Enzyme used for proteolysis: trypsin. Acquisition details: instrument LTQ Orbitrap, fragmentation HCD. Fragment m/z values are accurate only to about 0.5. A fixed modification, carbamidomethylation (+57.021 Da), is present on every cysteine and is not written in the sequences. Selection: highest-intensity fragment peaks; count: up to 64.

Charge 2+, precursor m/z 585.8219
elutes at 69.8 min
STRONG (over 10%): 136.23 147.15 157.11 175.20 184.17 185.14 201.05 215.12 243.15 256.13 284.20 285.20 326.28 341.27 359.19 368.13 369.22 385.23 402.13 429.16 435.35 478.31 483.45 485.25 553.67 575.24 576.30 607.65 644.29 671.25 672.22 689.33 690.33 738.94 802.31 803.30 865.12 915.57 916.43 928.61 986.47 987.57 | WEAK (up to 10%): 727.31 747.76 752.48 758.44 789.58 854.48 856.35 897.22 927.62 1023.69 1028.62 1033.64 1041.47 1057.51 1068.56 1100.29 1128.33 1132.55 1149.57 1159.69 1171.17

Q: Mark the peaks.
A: 147.15 (y1), 478.31 (y4), 575.24 (y5), 689.33 (y6), 802.31 (y7), 915.57 (y8), 986.47 (y9), 185.14 (b2), 256.13 (b3), 369.22 (b4), 359.19 (y3-H2O), 671.25 (y6-H2O), 672.22 (y6-NH3), 157.11 (a2), 341.27 (a4), 576.30 (y5 iso1), 690.33 (y6 iso1), 803.30 (y7 iso1), 916.43 (y8 iso1), 987.57 (y9 iso1)

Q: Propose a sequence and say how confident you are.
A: ALALLNPTDDK 0.99

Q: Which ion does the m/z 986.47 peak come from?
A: Ion: y9. m/z: 986.47. Corresponds to the last 9 residues (ALLNPTDDK), charge 1+.

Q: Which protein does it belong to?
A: Inositol monophosphatase 3 (bpnt2, Q2YDR3), residues 256 to 266.

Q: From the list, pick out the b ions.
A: b2, b3 and b4.

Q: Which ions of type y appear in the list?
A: y1, y4, y5, y6, y7, y8 and y9.